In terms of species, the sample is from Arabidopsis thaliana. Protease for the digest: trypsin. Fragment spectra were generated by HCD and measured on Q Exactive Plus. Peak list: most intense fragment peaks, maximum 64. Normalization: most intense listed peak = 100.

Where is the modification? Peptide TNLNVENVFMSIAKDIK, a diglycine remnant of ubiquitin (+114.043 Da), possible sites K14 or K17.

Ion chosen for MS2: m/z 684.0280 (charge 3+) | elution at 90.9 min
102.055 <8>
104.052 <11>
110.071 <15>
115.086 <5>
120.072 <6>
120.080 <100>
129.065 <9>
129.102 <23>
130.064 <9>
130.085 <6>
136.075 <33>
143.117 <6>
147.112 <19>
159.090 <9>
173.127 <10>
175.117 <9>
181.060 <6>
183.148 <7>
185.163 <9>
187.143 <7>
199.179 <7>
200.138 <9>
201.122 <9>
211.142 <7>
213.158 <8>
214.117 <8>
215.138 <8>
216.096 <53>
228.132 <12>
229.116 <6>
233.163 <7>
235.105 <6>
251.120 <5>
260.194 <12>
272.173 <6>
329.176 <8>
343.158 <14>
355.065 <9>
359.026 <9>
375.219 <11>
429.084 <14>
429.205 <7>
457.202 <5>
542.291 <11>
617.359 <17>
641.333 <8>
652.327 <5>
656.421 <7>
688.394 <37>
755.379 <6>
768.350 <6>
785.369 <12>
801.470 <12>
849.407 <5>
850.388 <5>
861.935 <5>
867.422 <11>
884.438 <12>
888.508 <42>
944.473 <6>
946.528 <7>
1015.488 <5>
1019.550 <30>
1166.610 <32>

A fit to y1 at 147.112, y2 at 260.194 and y3 at 375.219 is obtained with K14 and not with K17. The modification resides on K14; written in full, TNLNVENVFMSIAK[+114.0429]DIK.

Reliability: 99%
Annotation:
102.06,imm E
104.05,imm M
120.08,imm F
129.10,y1-H2O
130.09,y1-NH3
147.11,y1
173.13,internal SI-CO
200.14,internal NL-CO
201.12,internal SI
214.12,internal NV
216.10,b2
228.13,internal NL
229.12,internal VE
260.19,y2
329.18,b3
343.16,internal NVE
375.22,y3
429.21,internal AK[+114.0429]D
457.20,internal NVEN
542.29,b5
617.36,y4
688.39,y5
768.35,b7-NH3
785.37,b7
801.47,y6
867.42,b8-NH3
884.44,b8
888.51,y7
1019.55,y8
1166.61,y9